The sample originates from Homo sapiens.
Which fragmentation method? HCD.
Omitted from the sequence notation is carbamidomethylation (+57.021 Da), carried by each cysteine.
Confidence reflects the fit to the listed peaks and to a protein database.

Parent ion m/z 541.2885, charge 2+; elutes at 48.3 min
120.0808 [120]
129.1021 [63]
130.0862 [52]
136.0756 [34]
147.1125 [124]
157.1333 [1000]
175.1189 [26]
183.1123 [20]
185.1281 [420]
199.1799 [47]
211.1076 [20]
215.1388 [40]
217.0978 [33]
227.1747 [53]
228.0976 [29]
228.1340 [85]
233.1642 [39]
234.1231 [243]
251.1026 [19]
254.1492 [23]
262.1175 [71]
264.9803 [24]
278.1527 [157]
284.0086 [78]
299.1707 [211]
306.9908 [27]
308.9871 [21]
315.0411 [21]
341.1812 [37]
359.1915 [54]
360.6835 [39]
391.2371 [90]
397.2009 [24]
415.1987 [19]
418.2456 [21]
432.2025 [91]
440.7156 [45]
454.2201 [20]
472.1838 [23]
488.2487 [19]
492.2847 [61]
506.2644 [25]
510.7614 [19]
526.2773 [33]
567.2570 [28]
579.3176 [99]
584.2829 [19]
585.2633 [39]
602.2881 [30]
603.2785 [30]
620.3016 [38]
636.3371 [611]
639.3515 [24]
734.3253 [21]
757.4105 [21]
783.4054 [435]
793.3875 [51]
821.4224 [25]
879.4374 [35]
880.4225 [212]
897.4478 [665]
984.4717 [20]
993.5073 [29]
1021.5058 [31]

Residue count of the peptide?
10 residues in total.

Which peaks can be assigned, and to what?
y1+ +K (147.11); y2+ +M (278.15); y3+ +L (391.24); y4+ +T (492.28); y5+ +S (579.32); y6+ +G (636.34); y7+ +F (783.41); y8+ +N (897.45); b2+ +AL (185.13); b3+ +N (299.17); y1-H2O+ (129.10); y1-NH3+ (130.09); y8-H2O+ (879.44); y8-NH3+ (880.42); y8-NH3++ (440.72); y9-NH3+ (993.51); a2+ (157.13); TL internal (215.14); LN internal (228.13); NF-CO internal (234.12); NF internal (262.12); GSTL internal (359.19); imm. F (120.08)

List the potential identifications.
#1 ALNFGSTLMK: high, 99%

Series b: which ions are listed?
b2 and b3.

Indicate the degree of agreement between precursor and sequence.
The computed m/z is 541.2892; the error is therefore -1.2 ppm.

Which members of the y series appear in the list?
y1, y2, y3, y4, y5, y6, y7 and y8.

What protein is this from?
Zinc transporter ZIP11 (SLC39A11, Q8N1S5), residues 113 to 122.